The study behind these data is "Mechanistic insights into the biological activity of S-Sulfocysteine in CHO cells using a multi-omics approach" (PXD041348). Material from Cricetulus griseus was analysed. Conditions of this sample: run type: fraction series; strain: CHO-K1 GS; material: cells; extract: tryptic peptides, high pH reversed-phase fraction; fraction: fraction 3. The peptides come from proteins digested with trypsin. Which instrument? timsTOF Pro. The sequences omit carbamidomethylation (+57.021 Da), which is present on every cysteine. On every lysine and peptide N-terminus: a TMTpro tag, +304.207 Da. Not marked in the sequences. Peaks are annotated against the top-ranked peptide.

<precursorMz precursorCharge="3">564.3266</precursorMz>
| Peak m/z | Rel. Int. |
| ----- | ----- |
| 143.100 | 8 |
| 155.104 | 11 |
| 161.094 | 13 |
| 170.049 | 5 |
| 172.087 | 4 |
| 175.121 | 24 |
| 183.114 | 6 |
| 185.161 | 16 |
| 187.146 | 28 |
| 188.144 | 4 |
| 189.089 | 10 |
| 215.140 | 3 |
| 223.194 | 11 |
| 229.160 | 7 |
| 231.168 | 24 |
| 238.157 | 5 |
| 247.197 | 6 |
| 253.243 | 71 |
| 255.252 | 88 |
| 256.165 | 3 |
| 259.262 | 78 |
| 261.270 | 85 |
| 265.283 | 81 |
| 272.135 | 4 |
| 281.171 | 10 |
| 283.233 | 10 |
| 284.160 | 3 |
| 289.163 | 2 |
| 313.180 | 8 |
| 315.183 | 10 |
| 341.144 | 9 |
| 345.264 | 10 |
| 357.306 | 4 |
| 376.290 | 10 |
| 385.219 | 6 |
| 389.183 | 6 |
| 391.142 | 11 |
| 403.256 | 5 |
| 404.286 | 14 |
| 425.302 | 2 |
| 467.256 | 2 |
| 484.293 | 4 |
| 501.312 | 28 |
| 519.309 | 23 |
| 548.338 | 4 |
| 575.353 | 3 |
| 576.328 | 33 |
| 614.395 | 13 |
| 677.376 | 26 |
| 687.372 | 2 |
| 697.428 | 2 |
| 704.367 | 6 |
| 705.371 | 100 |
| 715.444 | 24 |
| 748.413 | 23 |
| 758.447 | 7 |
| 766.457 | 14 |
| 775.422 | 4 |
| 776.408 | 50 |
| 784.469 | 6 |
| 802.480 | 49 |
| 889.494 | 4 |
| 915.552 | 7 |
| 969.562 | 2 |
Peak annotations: {"y_1": 175.121, "y_2-NH3": 272.135, "y_2": 289.163, "a_1": 376.290, "y_3-NH3": 385.219, "b_1": 404.286, "y_4-NH3": 484.293, "y_4": 501.312, "b_2": 519.309, "a_3": 548.338, "b_3": 576.328, "y_5": 614.395, "a_4": 677.376, "b_4-H2O": 687.372, "y_6-H2O": 697.428, "b_4": 705.371, "y_6": 715.444, "a_5": 748.413, "b_5": 776.408, "y_7-H2O": 784.469, "y_7": 802.480, "b_6": 889.494, "y_8": 915.552, "y_9-NH3": 969.562}
Leading candidate: VDGEALSTLVLNR
Certainty: 99%
Alternative assignments: n/a
Elemental formula: C67[13C]7H128N18[15N]2O24
Theoretical neutral mass: 1689.9586 Da
Mass error: -0.4 ppm
Bond coverage: 11 of 12
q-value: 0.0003
Cleavage: one end was not made by the enzyme
Order not shown by the fragments: V10-L11